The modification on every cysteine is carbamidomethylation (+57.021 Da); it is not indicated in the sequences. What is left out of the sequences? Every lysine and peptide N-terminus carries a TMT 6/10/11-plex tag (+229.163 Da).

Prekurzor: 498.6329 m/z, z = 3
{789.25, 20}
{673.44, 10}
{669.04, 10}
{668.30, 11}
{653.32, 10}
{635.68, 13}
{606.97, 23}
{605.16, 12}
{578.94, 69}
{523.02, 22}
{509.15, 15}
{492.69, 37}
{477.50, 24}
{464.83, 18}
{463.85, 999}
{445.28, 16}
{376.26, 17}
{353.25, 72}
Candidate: RFGDAIQTK
Chance of being right: 90%
Modifications: only the fixed ones
Formula: C61[13C]8H114N16[15N]2O18
Monoisotopic mass: 1492.8768 Da
Mass error: +0.1 ppm
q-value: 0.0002
From protein: Golgb1 protein (Golgb1, B2RWW2)
Position in protein: 2202-2210
Species: Mus musculus
Matched peaks: 353.25 -> b4++ | 492.69 -> prec-H2O+++ | 789.25 -> y5

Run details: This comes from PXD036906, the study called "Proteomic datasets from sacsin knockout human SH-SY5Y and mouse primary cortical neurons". Source species: Mus musculus. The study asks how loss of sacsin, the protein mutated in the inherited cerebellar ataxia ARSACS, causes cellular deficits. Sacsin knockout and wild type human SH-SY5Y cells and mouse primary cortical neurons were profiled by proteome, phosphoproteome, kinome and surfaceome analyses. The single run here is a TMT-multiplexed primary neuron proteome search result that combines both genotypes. Peptides were generated by digestion with trypsin. How were the ions fragmented? By CID. Fragments were measured at unit resolution, so match them within 0.5 m/z.